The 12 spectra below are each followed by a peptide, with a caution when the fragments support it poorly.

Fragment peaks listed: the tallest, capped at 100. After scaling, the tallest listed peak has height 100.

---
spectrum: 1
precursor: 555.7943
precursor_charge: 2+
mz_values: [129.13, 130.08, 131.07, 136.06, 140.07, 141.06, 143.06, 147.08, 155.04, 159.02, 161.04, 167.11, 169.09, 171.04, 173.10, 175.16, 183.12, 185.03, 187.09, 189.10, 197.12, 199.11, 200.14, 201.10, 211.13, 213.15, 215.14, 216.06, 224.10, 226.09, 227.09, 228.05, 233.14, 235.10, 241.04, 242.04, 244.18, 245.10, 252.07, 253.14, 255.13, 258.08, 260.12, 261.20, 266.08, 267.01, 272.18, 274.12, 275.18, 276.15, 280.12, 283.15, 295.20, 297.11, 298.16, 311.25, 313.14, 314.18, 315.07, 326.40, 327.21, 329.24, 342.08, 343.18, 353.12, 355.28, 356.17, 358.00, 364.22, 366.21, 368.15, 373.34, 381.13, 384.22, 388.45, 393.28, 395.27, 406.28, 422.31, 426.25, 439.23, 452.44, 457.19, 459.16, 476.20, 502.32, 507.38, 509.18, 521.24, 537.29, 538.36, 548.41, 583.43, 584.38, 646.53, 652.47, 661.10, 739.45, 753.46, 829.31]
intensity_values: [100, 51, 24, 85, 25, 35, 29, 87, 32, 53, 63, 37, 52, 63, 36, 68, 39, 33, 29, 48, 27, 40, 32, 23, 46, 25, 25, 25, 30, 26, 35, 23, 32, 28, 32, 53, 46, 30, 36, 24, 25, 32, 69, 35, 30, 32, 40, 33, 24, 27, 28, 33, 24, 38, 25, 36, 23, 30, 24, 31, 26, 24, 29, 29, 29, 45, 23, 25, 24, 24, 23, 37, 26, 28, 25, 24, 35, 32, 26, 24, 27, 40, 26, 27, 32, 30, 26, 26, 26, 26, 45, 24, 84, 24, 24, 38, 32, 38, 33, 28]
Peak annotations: y1 +K 147.08; y3 +LL 373.34; y5 +PL 583.43; y7++ +TS[Phospho] 426.25; b2 +ST 189.10; y1-H2O 129.13; y3-H2O 355.28; y6-H3PO4 652.47; b2-H2O 171.04; a2 161.04; b3 or y2 260.12; y7-H3PO4 or b8-H3PO4 753.46; y5 M+1 584.38
Proposed sequence: STATS[Phospho]PLLLK 0.65; or TSAT[Phospho]SPIILK 0.25; or STAT[Phospho]SPLLLK 0.05

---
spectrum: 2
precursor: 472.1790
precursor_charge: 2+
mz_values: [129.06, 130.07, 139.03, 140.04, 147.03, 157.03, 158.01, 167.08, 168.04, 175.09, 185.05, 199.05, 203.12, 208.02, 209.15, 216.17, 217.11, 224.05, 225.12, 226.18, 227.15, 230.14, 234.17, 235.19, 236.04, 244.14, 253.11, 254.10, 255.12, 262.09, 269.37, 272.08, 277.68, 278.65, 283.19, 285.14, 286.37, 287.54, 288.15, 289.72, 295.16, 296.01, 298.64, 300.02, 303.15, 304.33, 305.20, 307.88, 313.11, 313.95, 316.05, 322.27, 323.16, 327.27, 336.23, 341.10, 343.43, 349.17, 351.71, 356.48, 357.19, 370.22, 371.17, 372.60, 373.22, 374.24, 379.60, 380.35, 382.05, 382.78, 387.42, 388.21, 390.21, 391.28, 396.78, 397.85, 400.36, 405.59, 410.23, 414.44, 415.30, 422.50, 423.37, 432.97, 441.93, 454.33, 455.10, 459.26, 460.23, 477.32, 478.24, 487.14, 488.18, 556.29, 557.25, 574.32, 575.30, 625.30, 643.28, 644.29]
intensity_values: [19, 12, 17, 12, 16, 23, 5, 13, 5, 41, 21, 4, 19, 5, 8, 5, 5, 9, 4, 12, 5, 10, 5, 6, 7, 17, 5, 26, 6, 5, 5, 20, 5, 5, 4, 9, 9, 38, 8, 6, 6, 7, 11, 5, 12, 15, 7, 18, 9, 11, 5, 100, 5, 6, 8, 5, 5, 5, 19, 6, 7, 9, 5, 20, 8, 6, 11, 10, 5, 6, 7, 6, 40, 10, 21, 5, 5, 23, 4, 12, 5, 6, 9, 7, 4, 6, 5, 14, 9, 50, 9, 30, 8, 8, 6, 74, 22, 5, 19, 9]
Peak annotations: y2 +QR 303.15; y3 +S 390.21; y4 +S 477.32; y5 +P 574.32; y5++ 287.54; b2 +SD 203.12; b3 +S[Phospho] 370.22; y3-NH3 373.22; y4-H2O 459.26; y5-H2O 556.29; y6-H3PO4 643.28; y6-H3PO4++ 322.27; b2-H2O 185.05; b3-H3PO4 272.08; a2 or y1 175.09; parent-H3PO4++ 423.37; y3 M+1 391.28; y4 M+1 478.24; y5 M+1 575.30; y6-H3PO4 M+1 644.29
Proposed sequence: SDS[Phospho]PSSQR 0.98
Elemental formula: C32H55N12O19P; Calculated monoisotopic mass: 942.3444 Da; Bonds covered: 5 of 7; Order not fixed by the main ion series: S1-D2, Q7-R8

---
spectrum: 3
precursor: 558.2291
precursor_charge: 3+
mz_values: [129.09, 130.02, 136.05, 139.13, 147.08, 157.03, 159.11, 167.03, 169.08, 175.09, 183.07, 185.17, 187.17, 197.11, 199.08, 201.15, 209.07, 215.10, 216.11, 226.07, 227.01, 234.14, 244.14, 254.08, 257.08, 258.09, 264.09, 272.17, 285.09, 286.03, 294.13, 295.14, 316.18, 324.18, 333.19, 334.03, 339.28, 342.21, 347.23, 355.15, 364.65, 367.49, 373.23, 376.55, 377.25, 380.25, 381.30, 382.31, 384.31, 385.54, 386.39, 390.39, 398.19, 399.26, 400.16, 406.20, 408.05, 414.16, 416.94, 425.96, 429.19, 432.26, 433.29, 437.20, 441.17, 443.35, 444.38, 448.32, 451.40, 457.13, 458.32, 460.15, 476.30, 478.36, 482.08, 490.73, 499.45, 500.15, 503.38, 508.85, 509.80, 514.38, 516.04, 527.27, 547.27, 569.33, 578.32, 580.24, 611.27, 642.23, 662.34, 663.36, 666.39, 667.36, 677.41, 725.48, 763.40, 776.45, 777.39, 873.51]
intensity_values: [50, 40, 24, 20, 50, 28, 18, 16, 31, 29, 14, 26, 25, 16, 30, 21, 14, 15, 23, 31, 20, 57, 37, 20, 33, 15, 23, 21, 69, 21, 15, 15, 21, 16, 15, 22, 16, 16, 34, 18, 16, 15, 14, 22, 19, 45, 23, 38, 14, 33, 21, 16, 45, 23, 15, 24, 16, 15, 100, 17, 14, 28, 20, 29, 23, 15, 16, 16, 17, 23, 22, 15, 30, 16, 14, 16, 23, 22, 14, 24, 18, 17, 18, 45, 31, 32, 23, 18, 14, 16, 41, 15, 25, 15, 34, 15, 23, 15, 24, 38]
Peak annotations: y1 +K 147.08; y2 +S 234.14; y3 +L 347.23; y4 +E 476.30; y5 +A 547.27; y6 +D 662.34; y7 +D 777.39; b2 +HF 285.09; b3 +L 398.19; b4 +E 527.27; b5 +D 642.23; y1-H2O 129.09; y2-H2O 216.11; a2 257.08; b3-H2O or y7-H2O++ 380.25; y6 M+1 663.36
Proposed sequence: HFLEDS[Phospho]SDDAELSK 0.70; or HFLEDSS[Phospho]DDAELSK 0.30
Organism: Mus musculus

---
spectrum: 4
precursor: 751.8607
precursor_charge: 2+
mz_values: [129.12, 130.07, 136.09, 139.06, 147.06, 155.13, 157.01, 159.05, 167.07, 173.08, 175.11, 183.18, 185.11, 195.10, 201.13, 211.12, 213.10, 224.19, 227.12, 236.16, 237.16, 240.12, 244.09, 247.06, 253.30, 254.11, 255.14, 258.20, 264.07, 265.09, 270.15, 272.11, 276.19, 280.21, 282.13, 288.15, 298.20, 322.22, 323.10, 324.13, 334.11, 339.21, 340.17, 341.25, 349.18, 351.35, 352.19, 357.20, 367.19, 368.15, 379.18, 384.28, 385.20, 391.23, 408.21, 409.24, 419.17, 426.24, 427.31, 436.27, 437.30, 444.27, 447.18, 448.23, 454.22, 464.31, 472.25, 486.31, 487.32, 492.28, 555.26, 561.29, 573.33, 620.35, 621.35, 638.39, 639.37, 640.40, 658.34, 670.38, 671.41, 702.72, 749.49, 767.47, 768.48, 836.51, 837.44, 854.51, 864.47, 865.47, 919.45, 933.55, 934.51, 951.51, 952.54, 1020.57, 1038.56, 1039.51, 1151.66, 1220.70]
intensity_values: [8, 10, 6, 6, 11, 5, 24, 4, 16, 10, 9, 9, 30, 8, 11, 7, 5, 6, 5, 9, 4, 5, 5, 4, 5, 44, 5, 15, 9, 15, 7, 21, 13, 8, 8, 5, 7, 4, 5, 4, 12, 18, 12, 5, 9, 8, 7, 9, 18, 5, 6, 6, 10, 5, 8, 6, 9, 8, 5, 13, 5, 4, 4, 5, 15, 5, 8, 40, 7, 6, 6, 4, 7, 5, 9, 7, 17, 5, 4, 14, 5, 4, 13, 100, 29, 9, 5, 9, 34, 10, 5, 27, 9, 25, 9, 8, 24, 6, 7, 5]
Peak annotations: y1 +K 147.06; y2 +E 276.19; y4 +PI 486.31; y5 +S 573.33; y6 +P 670.38; y7 +P 767.47; y7++ 384.28; y8 +S 854.51; y9 +P 951.51; y10 +S 1038.56; y11 +L 1151.66; b2 +S[Phospho]P 265.09; y1-H2O 129.12; y1-NH3 130.07; y2-H2O 258.20; y5-H2O 555.26; y8-H2O 836.51; y9-H2O 933.55; y10-H2O 1020.57; y12-H2O 1220.70; b2-H3PO4 167.07; b2-H2O 247.06; b3-H3PO4 254.11; b3-H2O 334.11; b4-H3PO4 367.19; b4-H2O 447.18; b5-H3PO4 454.22; b7-H3PO4 638.39; b10-H3PO4 919.45; a6 621.35; b4-H3PO4 M+1 368.15; y4 M+1 487.32; y6 M+1 671.41; y7 M+1 768.48; y9 M+1 952.54; y10 M+1 1039.51
Proposed sequence: S[Phospho]PSLSPSPPSPIEK 0.90; or SPS[Phospho]LSPSPPSPIEK 0.05
Elemental formula: C63H104N15O25P; Calculated monoisotopic mass: 1501.7065 Da; Bonds covered: 11 of 13; Organism: Mus musculus; Order not fixed by the main ion series: S1-P2, P11-I12

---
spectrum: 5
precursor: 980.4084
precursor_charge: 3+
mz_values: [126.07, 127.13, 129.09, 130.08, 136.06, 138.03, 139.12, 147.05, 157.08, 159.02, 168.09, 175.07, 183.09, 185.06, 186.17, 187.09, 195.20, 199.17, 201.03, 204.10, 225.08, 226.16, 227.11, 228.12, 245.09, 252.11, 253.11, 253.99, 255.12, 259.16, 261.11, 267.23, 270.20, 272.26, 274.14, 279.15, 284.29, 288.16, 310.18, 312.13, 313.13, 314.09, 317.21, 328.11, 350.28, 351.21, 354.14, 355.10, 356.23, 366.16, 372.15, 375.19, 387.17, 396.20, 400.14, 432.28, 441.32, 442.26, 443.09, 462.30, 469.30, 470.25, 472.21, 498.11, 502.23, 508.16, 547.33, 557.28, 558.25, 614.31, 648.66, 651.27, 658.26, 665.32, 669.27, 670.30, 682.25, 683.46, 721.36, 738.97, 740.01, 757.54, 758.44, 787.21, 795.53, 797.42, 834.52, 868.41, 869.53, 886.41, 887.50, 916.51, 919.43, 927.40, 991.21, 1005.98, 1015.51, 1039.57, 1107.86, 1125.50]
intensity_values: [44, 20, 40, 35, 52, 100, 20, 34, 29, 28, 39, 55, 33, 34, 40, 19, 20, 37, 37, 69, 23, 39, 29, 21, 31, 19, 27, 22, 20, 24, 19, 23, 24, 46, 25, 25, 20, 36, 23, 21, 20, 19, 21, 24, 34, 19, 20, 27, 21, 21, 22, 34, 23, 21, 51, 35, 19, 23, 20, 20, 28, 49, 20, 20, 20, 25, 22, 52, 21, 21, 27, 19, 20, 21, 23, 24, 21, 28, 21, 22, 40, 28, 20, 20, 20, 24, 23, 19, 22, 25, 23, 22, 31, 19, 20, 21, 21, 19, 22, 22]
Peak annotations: y1 +R 175.07; y2 +P 272.26; y4 +PT 470.25; y5 +S 557.28; y5++ 279.15; y6 +I 670.30; y7 +S 757.54; y8 +E 886.41; y9 +E 1015.51; b2 +DH 253.11; b3 +F 400.14; b3++ 201.03; b7 868.41; y1-H2O 157.08; y10-H2O 1125.50; a2 225.08; a3 372.15; b6-H2O or b12++ 721.36; y5 M+1 558.25
Proposed sequence: DHFPIEEAEEEDTSS[Phospho]QEESISPTPR 0.35; or DHFPIEEAEEEDTS[Phospho]SQEESISPTPR 0.30; or DHFPIEEAEEEDT[Phospho]SSQEESISPTPR 0.30
Organism: Mus musculus

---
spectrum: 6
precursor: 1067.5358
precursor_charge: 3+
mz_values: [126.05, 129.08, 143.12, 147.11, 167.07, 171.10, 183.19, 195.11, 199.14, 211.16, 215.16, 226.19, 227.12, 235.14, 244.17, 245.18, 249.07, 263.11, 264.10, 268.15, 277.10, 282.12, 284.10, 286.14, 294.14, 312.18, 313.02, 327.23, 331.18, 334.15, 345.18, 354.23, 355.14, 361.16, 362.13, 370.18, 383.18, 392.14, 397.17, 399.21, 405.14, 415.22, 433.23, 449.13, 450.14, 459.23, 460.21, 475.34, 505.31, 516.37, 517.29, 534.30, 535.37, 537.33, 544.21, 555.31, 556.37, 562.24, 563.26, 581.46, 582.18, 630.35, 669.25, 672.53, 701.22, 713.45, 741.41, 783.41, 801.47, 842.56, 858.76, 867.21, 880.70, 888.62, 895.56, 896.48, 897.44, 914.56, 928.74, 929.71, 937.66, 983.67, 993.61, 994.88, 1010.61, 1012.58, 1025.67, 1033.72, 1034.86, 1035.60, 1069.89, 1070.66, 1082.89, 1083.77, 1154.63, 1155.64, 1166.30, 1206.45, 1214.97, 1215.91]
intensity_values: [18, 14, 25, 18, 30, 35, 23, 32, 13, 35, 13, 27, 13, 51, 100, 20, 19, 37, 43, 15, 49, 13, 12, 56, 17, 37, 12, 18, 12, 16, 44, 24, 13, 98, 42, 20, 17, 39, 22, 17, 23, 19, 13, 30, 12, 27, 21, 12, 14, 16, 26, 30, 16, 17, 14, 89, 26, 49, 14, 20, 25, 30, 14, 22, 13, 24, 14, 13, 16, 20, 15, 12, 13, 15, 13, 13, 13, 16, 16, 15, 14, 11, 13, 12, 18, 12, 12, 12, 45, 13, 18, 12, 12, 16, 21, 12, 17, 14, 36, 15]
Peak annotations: y1 +K 147.11; y2 +P 244.17; y3 +T 345.18; y5 +PL 555.31; y7 +GT 713.45; y8 +E 842.56; y10 +PA 1010.61; y12 +SG 1154.63; y18++ 937.66; y23++ 1214.97; b2 +GL 171.10; b3 +D 286.14; b4 +F 433.23; b5 +E 562.24; y1-H2O 129.08; y2-H2O 226.19; y3-H2O 327.23; y5-H2O 537.33; y9-NH3 896.48; b3-H2O 268.15; b4-H2O 415.22; b5-H2O 544.21; a2 143.12; parent-H3PO4+++ 1034.86; y5 M+1 556.37; b5 M+1 563.26; y12 M+1 1155.64
Proposed sequence: GLDFEIPPPS[Phospho]PPLNLHELSGPAEGTPLTPK 0.98
Elemental formula: C143H223N34O47P; Calculated monoisotopic mass: 3199.5842 Da; Bonds covered: 14 of 29; Organism: Mus musculus; Order not fixed by the main ion series: G1-L2, I6-P7, P8-P12, L13-L18, S19-G20, P21-A22, G24-T25, P26-L27

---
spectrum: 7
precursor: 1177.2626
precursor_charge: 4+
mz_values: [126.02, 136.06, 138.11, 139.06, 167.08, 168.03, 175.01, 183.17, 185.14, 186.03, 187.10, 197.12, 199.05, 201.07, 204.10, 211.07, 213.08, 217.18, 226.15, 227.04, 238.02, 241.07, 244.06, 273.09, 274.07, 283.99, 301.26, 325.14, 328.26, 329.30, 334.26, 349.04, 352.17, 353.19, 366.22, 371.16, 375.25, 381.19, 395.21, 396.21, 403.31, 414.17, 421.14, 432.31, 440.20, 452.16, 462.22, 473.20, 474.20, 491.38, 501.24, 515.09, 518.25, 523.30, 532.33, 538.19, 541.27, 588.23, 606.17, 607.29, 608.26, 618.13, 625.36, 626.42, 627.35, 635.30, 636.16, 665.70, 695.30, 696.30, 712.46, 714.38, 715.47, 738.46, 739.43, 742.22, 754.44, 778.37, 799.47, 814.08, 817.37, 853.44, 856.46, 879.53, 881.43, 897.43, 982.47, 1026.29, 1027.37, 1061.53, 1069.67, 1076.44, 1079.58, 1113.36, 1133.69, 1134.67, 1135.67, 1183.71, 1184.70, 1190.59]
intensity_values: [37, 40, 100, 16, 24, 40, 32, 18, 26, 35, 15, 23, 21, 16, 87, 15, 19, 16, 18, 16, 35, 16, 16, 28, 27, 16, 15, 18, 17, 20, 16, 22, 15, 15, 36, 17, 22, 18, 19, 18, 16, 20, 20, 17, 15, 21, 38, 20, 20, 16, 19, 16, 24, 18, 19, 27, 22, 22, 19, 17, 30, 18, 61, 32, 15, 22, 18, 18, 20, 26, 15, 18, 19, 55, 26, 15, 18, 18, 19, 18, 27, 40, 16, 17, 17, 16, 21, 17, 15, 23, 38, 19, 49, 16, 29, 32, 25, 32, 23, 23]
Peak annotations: no assignments
Proposed sequence: unassigned

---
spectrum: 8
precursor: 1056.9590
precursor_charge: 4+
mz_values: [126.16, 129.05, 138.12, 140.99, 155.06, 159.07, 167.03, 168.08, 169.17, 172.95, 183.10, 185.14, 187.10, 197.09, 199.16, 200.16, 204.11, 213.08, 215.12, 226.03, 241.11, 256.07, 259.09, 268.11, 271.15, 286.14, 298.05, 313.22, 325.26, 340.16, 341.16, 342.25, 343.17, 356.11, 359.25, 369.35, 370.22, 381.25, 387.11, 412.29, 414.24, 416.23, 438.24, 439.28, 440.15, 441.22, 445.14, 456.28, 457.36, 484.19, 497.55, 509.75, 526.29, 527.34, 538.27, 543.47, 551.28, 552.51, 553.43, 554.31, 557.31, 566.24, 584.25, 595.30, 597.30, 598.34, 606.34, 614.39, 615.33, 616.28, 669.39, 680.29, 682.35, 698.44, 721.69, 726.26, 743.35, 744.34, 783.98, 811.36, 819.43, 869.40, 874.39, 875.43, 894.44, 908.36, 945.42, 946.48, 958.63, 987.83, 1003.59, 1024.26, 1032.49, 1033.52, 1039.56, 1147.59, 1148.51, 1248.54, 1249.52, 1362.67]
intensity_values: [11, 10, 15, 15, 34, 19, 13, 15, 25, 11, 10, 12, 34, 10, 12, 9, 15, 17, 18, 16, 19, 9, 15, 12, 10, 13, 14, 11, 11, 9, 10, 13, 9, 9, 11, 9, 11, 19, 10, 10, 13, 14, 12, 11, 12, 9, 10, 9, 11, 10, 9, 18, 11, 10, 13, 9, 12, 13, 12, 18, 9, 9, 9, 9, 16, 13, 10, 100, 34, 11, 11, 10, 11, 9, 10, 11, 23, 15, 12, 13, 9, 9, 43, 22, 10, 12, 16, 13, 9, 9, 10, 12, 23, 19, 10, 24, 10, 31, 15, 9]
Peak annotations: no assignments
Proposed sequence: no confident match

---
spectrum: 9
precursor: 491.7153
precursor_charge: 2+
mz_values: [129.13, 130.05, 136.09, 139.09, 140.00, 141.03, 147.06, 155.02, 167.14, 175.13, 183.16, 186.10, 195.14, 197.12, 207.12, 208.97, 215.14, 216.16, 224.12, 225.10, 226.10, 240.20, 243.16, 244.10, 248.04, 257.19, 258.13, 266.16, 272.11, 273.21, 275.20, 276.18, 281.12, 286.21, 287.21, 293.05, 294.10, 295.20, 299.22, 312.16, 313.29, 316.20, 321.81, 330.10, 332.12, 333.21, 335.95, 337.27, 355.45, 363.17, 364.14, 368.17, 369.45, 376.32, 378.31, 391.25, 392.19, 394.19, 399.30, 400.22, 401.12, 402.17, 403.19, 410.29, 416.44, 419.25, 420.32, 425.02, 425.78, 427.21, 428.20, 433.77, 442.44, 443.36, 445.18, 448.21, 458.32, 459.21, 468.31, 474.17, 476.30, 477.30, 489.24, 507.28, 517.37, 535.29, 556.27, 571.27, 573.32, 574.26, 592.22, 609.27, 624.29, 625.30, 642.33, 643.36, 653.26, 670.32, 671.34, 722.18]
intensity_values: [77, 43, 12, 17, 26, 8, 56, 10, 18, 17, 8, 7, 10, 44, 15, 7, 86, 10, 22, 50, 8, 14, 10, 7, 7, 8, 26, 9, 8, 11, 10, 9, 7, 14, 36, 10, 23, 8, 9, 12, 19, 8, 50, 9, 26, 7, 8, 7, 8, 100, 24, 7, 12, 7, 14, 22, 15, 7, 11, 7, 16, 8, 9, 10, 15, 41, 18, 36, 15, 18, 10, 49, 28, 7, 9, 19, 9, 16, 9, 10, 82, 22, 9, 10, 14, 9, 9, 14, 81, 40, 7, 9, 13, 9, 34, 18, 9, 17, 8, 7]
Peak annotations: y1 +K 147.06; y2 +Q 275.20; y3 +G 332.12; y4 +S 419.25; y5 +G 476.30; y6 +P 573.32; y6++ 287.21; b2 +EL 243.16; b3 +S[Phospho] 410.29; b4 +P 507.28; y1-H2O 129.13; y2-H2O 257.19; y2-NH3 258.13; y5-NH3 459.21; y6-NH3 556.27; y7-H3PO4 642.33; y7-H3PO4++ 321.81; b2-H2O 225.10; b3-H3PO4 312.16; a2 215.14; y5 M+1 477.30; y6 M+1 574.26; y7-H3PO4 M+1 643.36
Proposed sequence: ELS[Phospho]PGSGQK 0.99
Elemental formula: C37H64N11O18P; Calculated monoisotopic mass: 981.4168 Da; Bonds covered: 7 of 8; Organism: Mus musculus; Order not fixed by the main ion series: E1-L2

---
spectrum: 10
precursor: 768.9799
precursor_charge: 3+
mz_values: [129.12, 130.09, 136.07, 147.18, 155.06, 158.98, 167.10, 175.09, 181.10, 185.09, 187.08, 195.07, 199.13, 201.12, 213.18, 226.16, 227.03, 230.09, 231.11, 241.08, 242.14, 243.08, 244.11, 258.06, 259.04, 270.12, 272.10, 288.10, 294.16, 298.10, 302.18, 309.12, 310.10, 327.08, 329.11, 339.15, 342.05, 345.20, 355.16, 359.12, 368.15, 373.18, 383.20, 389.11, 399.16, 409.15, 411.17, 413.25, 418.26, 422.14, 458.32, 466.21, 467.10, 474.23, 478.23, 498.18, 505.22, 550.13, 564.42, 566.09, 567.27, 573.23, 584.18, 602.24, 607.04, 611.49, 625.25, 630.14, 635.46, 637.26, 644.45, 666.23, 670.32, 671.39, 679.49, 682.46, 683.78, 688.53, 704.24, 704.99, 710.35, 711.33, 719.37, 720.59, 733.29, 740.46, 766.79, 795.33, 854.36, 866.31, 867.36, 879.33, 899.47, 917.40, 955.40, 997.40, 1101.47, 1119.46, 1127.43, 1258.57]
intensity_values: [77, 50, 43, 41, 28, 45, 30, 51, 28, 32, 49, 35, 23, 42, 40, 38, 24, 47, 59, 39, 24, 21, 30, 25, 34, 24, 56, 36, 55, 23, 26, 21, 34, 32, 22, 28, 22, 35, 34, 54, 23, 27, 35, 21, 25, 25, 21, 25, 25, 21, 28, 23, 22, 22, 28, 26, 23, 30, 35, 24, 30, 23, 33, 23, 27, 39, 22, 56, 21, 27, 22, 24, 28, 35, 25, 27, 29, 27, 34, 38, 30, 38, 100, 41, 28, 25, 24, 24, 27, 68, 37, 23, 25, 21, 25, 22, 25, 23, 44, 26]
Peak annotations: no assignments
Proposed sequence: not identified

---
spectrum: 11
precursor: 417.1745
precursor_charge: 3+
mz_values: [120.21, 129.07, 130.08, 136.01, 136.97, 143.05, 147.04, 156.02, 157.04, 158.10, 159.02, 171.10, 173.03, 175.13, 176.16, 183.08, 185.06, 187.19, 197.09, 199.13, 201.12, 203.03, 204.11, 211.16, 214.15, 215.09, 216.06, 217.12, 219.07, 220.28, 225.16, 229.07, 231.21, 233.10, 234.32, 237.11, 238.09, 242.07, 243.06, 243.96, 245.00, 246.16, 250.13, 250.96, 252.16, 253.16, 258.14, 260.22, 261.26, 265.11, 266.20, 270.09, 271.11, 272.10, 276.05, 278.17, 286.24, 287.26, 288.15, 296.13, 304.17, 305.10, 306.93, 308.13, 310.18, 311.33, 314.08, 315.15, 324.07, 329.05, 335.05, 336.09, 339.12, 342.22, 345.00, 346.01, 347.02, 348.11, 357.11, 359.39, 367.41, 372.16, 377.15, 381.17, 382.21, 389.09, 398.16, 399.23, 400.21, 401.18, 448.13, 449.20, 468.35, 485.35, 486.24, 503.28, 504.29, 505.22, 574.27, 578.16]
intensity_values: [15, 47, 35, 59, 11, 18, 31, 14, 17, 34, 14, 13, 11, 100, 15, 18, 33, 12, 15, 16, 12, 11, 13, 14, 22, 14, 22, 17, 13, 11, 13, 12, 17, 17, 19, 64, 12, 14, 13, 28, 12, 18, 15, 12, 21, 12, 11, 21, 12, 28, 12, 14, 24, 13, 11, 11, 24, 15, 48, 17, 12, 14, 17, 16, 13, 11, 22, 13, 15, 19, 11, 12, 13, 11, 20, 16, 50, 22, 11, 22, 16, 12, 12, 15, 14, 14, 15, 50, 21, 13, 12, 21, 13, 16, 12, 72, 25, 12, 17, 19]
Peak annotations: y1 +R 175.13; y2 +L 288.15; y4 +SQ 503.28; y5 +A 574.27; b2 +TY 265.11; a2 237.11; immonium Y 136.01; y4 M+1 504.29
Proposed sequence: TYS[Phospho]DEASQLR 0.75; or T[Phospho]YSDEASQLR 0.25
Organism: Mus musculus

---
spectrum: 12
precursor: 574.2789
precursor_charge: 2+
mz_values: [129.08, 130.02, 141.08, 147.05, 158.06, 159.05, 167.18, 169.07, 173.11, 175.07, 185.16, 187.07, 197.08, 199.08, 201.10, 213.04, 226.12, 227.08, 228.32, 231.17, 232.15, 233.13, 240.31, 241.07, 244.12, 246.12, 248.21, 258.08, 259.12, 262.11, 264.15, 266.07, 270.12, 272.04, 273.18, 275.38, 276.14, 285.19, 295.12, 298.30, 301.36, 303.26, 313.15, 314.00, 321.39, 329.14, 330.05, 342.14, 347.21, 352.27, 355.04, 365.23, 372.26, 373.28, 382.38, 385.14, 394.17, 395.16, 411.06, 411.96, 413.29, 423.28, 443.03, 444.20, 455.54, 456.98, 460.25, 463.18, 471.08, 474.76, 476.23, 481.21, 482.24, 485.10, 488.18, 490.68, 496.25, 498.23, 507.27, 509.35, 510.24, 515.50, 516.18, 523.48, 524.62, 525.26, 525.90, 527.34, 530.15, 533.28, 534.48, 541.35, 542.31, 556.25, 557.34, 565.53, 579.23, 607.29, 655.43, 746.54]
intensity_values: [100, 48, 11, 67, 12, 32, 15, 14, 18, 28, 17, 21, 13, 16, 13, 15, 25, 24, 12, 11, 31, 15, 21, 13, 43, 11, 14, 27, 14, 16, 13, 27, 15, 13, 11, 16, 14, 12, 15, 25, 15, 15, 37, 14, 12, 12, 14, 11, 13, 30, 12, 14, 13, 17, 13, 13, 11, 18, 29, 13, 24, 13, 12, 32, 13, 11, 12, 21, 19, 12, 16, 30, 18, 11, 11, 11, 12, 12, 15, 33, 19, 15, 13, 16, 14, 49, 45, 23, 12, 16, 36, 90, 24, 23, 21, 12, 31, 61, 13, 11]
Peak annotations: y1 +K 147.05; y2 +E 276.14; y3 +A 347.21; y4 +P 444.20; y5 +P 541.35; b2 +SR 244.12; b3 +S[Phospho] 411.06; b5 +PV 607.29; y1-H2O 129.08; y2-H2O 258.08; y3-H2O 329.14; b2-H2O 226.12; b3-H3PO4 313.15; b3-NH3 394.17; b5-H3PO4 509.35; parent-H3PO4++ 525.26; y5 M+1 542.31
Proposed sequence: SRS[Phospho]PVPPAEK 0.95
Elemental formula: C46H79N14O18P; Calculated monoisotopic mass: 1146.5434 Da; Bonds covered: 7 of 9; Organism: Mus musculus; Order not fixed by the main ion series: S1-R2, P4-V5

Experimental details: Organism(s): Mus musculus. Spectra from Orbitrap Fusion Lumos. MS2 resolution: low (0.5 m/z tolerance).